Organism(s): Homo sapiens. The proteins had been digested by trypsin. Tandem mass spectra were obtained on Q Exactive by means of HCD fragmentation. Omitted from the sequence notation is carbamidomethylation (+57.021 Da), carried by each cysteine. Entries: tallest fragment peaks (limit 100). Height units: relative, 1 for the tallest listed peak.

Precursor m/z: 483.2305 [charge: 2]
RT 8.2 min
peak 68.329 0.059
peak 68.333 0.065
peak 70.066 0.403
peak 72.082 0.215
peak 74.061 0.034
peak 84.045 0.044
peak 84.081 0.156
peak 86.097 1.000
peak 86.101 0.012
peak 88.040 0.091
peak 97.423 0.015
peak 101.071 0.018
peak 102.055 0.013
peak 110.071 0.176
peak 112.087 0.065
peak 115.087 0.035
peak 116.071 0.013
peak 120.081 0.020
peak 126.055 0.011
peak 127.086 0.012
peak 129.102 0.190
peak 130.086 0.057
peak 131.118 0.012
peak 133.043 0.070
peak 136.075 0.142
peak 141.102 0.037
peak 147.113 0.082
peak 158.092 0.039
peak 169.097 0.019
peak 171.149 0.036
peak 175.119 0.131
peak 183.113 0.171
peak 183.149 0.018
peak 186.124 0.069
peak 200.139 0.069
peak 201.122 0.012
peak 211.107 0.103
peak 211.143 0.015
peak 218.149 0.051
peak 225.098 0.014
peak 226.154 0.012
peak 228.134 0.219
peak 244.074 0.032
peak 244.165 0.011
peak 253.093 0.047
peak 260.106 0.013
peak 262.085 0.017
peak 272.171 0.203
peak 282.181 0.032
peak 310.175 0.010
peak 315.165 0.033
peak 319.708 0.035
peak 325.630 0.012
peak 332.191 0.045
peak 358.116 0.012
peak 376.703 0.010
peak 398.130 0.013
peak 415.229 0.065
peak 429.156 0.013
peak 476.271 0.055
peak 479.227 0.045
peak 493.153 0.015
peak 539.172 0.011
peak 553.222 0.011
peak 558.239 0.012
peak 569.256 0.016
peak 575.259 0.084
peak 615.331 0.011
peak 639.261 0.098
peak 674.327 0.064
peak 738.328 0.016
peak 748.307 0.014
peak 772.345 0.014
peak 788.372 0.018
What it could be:
1. LNVCM[+15.9949]NAK (very high, 99%)
Modifications: oxidation on M5
Calculated mass: 964.4470 Da
Error: -0.6 ppm
Bonds covered: 6 of 7
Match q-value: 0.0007
Measured neutral mass: 964.446 Da
Identified fragments:
| m/z | ion |
|---|---|
| 86.097 | imm L/I |
| 228.134 | b2+ |
| 72.082 | imm V |
| 129.102 | y1-H2O+ |
| 84.081 | imm K-NH3 |
| 211.107 | b2-NH3+ |
| 639.261 | y5+ |
| 575.259 | y5-CH4SO+ |
| 147.113 | y1+ |
| 133.043 | imm C(cam) |
| 200.139 | a2+ |
| 415.229 | y4-CH4SO+ |
| 674.327 | y6-CH4SO+ |
| 130.086 | y1-NH3+ |
| 218.149 | y2+ |
| 332.191 | y3+ |
| 479.227 | y4+ |
| 315.165 | y3-NH3+ |
| 788.372 | y7-CH4SO+ |
| 262.085 | int. M[+15.9949]N |
| 738.328 | y6+ |
| 493.153 | int. CM[+15.9949]NA |
| 748.307 | b6+ |
| 260.106 | int. VC |
| 201.122 | y2-NH3+ |
| 310.175 | b3-NH3+ |